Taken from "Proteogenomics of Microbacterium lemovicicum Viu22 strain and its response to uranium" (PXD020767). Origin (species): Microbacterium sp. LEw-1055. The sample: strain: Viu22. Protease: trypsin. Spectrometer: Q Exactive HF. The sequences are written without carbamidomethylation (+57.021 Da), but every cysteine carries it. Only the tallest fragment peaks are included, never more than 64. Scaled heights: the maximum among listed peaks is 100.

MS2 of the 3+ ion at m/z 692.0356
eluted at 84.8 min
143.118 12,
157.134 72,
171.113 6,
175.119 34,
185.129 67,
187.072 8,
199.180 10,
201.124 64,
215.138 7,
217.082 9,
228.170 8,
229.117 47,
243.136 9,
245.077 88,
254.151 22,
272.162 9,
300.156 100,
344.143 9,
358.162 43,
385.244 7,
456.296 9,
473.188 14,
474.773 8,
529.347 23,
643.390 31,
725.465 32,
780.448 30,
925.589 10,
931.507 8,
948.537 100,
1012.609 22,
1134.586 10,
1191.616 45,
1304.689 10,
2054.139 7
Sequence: LADIDELLGGEPAHNAAIVR
P(correct): 99%
Modified residues: none | Mass error: -0.2 ppm | Matched intensity: 85% | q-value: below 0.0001 | Measured neutral mass: 2073.085 Da | Residues whose order the peaks leave open: L1-A2, I4-L8, G9-E11, P12-A13, A16-V19
Fragment ions: b3 (300.156); y9 (948.537); internal DE (245.077); a2 (157.134); b2 (185.129); internal DI-CO (201.124); internal DI (229.117); y12 (1191.616); internal IDE (358.162); y1 (175.119); y6 (643.390); y7 (780.448); y5 (529.347); internal DIDE (473.188); internal LG-CO (143.118); internal EL (243.136); a3 (272.162); internal DE-CO (217.082); internal DID (344.143); internal AD (187.072); y9++ (474.773); y9-NH3 (931.507); internal EL-CO (215.138); internal LG (171.113)